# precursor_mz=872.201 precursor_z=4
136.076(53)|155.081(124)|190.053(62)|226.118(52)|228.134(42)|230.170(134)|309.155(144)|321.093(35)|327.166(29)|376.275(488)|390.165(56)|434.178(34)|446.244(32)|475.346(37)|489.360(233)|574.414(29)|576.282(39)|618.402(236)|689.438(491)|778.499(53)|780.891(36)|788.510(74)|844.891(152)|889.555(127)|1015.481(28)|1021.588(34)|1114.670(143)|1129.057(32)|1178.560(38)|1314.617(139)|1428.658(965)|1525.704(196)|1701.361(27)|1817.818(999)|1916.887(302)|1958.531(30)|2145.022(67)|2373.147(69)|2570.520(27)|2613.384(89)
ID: [TMT6plex]-TDREYQEYNPYEVLNLDPGATVAEIK[TMT6plex] [99%]
PTMs: a TMT 6/10/11-plex tag on the N-terminus and a TMT 6/10/11-plex tag on K26
Species: Homo sapiens
Stretches of unproven order: T1-D2, R3-E7, N15-L16, P18-A20
Ions assigned: 136.076 [imm Y], 155.081 [PG internal], 226.118 [PGA internal], 228.134 [LN internal], 230.170 [cleaved tag], 327.166 [PGAT internal], 376.275 [y1], 390.165 [PYE internal], 446.244 [b2], 489.360 [y2], 576.282 [b7++], 618.402 [y3], 689.438 [y4], 788.510 [y5], 844.891 [b11++], 889.555 [y6], 1015.481 [b14++], 1114.670 [y9], 1129.057 [b16++], 1314.617 [b8], 1428.658 [b9], 1525.704 [b10], 1817.818 [b12], 1916.887 [b13]

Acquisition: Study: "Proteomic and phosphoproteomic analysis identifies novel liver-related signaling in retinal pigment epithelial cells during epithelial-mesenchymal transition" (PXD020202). The material is from Homo sapiens. Experimental condition: strain: hiPSC-derived retinal pigment epithelium (from IMR-90 fibroblast iPSCs); material: cells. Digestion protease: trypsin. The instrument used was Q Exactive. Fragments with a clear isotope pattern were recalculated as singly charged ions.